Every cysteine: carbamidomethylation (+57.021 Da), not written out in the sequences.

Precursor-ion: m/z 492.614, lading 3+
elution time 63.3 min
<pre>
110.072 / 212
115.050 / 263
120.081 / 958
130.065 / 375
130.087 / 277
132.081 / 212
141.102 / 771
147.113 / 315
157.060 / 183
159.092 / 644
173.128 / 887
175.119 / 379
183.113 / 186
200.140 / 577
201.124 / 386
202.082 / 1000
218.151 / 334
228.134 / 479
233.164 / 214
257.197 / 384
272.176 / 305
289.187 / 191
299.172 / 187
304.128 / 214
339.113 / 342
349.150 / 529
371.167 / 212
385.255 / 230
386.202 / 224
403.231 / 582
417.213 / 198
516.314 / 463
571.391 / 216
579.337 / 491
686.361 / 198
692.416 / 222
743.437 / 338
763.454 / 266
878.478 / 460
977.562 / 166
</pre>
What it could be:
1) SNFLATVNLINAAK, 99%
Modifications: none
Elemental formula: C66H110N18O20
Backbone bonds with an ion: 8 of 13
Ions assigned: b_2 (202.082), Imm-F (120.081), y_4 (403.231), y_2-H2O (200.140), b_3 (349.150), y_5 (516.314), y_2-NH3 (201.124), y_7 (743.437), y_2 (218.151), y_1 (147.113), y_1-NH3 (130.087), y_4-NH3 (386.202), y_3 (289.187), INA internal (299.172)
Likely co-fragmented peptide: IWSIVDAIGHPIR (3+), giving y_1 (175.119), y_3 (385.255), y_5 (579.337), y_6 (692.416), y_7 (763.454)

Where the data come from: Protease used: trypsin. The instrument in this experiment was Q Exactive.